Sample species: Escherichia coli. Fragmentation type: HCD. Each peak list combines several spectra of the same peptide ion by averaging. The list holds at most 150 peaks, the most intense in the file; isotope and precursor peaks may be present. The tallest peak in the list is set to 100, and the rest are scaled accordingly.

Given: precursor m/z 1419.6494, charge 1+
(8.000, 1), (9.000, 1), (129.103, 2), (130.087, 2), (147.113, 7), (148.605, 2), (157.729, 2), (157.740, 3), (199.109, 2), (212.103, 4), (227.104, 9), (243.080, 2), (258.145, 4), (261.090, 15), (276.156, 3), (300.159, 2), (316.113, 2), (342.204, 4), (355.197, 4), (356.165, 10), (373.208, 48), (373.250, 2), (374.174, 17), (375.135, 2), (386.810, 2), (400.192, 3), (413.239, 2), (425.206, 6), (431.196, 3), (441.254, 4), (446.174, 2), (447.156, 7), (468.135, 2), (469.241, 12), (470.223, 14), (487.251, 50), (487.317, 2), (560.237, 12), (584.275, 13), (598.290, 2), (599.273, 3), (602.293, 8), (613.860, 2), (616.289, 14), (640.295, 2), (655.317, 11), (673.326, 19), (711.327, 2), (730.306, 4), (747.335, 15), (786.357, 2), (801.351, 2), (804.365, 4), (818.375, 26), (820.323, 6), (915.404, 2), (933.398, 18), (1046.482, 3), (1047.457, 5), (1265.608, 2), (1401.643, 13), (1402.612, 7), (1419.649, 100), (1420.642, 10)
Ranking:
1. EMLLDAMENPEK | 99%
PTMs: none | Chemical formula: C59H98N14O22S2 | Monoisotopic mass: 1418.6422 Da | Intensity explained: 82% | Backbone bonds with an ion: 10 of 11 | Protein: Formate acetyltransferase 1 (pflB, P09373) | Organism: Escherichia coli | Stretches of unproven order: E1-M2
Annotated peaks:
* 129.103 = y1-H2O
* 147.113 = y1
* 199.109 = internal PE-CO
* 212.103 = internal NP
* 227.104 = internal PE
* 258.145 = y2-H2O
* 261.090 = b2
* 276.156 = y2
* 300.159 = internal LDA
* 342.204 = internal LLD
* 355.197 = y3-H2O
* 373.208 = y3
* 374.174 = b3
* 375.135 = internal MEN
* 413.239 = internal LLDA
* 431.196 = internal LDAM
* 446.174 = internal AMEN
* 447.156 = internal DAME
* 469.241 = y4-H2O
* 487.251 = b4
* 602.293 = b5
* 616.289 = y5
* 655.317 = b6-H2O
* 673.326 = b6
* 730.306 = y6-NH3
* 747.335 = y6
* 786.357 = b7-H2O
* 801.351 = y7-NH3
* 804.365 = b7
* 818.375 = y7
* 915.404 = b8-H2O
* 933.398 = b8
* 1046.482 = y9
* 1047.457 = b9
* 1401.643 = precursor-H2O
* 1402.612 = precursor-NH3
* 1419.649 = precursor
* 1420.642 = precursor iso1